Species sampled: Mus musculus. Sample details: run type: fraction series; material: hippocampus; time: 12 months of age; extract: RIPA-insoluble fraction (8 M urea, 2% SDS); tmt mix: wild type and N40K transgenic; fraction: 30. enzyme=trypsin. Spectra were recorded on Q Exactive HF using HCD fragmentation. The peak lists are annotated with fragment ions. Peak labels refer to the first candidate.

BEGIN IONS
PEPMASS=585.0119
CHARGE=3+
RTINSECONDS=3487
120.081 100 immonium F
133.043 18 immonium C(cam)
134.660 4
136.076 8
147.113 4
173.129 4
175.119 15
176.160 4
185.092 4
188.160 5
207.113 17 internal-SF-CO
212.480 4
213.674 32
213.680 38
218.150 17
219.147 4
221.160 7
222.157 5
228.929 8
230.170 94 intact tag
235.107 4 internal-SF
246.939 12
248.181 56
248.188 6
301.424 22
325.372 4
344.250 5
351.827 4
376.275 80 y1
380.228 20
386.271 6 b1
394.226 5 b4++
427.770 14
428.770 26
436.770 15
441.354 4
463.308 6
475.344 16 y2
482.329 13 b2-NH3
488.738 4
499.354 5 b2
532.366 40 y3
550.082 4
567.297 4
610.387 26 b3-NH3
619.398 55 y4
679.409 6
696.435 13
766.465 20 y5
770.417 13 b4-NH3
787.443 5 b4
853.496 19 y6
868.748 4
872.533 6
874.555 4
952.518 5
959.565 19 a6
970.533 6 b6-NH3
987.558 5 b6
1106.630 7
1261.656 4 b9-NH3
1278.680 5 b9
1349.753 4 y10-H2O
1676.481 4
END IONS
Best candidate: [TMT6plex]-RLQC[Carbamidomethyl]LSFSGVK[TMT6plex]
Reliability: 0.99
Formula: C72[13C]8H135N19[15N]2O20S
Error: +0.9 ppm
Backbone bonds with an ion: 9 of 10
Protein: Intraflagellar transport protein 122 homolog (Ift122, Q6NWV3)